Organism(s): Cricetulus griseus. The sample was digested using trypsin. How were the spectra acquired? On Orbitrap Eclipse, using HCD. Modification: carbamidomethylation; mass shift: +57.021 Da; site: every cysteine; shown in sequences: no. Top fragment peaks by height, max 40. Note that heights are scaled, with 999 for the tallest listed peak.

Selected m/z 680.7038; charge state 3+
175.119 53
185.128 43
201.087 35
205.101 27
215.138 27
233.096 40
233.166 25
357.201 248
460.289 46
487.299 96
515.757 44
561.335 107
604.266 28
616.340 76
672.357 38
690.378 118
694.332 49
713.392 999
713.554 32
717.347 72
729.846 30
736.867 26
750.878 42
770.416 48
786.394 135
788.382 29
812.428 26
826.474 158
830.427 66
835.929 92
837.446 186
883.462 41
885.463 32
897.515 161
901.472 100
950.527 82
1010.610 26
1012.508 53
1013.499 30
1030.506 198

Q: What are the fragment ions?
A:
175.119,y1 +R
487.299,y4 +AQL
616.340,y5 +E
713.392,y6 +P
357.201,y6(2+)
826.474,y7 +L
897.515,y8 +A
1010.610,y9 +I
233.096,b2 +MT
604.266,b5 +LEE
717.347,b6 +L
830.427,b7 +L
901.472,b8 +A
1030.506,b9 +E
812.428,b7-18
883.462,b8-18
1012.508,b9-18
205.101,a2
185.128,internal LA
201.087,internal AE
215.138,internal TL

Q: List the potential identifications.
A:
* MTLEELLAEIALPEAQLR	0.99
Further peaks fit a co-eluting peptide: VKEDEDDKTVLDLAVVLFETATLR (4+, m/z 680.61): y4 460.289, y5 561.335, y6 690.378, y7 837.446, y8 950.527